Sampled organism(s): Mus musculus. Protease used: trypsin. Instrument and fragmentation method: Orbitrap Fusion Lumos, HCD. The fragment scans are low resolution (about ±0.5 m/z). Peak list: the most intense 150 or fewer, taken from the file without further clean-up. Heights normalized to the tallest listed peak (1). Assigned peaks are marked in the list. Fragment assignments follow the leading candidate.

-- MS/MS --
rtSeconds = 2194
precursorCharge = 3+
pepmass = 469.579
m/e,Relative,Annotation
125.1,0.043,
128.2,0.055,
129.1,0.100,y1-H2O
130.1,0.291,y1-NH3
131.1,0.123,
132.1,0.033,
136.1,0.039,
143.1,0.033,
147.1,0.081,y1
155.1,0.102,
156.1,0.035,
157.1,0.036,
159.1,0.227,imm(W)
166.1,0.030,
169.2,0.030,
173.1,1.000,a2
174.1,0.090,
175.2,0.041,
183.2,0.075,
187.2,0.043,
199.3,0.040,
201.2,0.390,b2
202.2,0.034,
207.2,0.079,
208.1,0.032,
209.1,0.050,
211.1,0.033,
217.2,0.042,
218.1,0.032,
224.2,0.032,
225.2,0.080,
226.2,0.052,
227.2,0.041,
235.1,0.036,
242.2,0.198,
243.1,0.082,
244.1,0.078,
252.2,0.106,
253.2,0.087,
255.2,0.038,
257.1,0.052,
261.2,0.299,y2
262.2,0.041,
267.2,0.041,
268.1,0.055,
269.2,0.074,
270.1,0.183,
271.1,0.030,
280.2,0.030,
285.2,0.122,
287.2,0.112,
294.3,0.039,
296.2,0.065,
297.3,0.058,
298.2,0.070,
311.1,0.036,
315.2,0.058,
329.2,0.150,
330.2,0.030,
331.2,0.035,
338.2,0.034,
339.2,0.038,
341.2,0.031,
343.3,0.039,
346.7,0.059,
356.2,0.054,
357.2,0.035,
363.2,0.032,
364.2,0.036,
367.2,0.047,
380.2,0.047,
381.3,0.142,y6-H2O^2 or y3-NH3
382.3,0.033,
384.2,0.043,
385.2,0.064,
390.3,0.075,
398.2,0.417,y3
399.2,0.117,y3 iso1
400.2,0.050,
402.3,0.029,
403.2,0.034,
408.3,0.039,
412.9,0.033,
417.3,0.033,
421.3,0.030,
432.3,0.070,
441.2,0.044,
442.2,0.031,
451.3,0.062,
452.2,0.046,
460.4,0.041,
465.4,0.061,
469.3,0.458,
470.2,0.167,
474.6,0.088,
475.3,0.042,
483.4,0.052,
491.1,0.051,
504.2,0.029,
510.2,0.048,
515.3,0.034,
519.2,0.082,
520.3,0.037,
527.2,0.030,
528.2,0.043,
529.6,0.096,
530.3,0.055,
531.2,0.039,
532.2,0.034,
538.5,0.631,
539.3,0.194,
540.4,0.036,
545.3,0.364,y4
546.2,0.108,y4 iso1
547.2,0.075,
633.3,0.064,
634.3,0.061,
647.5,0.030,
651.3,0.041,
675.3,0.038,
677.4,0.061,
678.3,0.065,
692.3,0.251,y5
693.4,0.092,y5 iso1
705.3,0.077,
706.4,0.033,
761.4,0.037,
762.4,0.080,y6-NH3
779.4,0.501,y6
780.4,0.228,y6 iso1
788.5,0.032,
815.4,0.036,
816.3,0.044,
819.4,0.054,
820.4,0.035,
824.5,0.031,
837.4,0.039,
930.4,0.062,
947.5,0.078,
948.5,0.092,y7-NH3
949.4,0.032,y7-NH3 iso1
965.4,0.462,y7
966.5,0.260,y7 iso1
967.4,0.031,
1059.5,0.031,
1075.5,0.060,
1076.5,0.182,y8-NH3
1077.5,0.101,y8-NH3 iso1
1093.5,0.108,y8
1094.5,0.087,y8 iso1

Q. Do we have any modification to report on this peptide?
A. No reportable modification.

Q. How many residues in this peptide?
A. The peptide is 11 residues long.

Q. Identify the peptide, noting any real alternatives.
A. LSIQWSFFHNK
How sure: confident

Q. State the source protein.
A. V-set and immunoglobulin domain-containing protein 1 (Vsig1, Q9D2J4), residues 56 to 66.

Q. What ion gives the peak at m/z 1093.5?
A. m/z 1093.5, ion y8, the last 8 residues (QWSFFHNK), charge 1+.